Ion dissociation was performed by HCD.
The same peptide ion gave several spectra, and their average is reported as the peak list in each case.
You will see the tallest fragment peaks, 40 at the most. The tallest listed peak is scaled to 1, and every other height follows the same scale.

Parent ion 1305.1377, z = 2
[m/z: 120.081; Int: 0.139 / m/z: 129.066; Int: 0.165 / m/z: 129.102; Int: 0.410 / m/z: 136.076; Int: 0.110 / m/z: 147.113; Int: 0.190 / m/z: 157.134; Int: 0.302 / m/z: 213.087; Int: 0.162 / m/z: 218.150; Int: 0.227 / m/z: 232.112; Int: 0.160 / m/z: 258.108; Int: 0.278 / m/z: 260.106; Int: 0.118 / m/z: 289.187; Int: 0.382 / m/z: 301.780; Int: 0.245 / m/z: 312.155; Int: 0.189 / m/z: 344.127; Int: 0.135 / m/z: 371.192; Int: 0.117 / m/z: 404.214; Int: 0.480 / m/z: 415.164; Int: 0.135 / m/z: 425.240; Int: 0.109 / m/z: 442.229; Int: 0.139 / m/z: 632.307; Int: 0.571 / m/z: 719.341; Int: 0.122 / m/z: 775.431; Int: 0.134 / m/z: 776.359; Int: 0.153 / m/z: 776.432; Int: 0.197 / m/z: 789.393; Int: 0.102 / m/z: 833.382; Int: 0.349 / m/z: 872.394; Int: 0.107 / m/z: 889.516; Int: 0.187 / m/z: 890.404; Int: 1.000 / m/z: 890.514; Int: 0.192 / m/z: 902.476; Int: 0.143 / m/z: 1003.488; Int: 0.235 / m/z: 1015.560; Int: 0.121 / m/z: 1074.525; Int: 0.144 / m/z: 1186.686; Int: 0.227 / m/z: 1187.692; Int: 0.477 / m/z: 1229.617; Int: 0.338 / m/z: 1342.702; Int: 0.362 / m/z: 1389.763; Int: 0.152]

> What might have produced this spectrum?
GAELANS(+79.97)FKPDVIIALGGGSPMDAAK 0.99

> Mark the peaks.
120.081 = imm. F; 129.066 = b2+; 129.102 = y1-H2O+; 147.113 = y1+; 213.087 = internal PD; 218.150 = y2+; 258.108 = b3+; 289.187 = y3+; 312.155 = internal PDV; 344.127 = internal PMD; 371.192 = b4+; 404.214 = y4+; 415.164 = internal PMDA; 425.240 = internal PDVI; 442.229 = b5+; 632.307 = y6+; 719.341 = y7+; 776.359 = y8+; 833.382 = y9+; 872.394 = y10-H2O+; 890.404 = y10+; 1003.488 = y11+; 1074.525 = y12+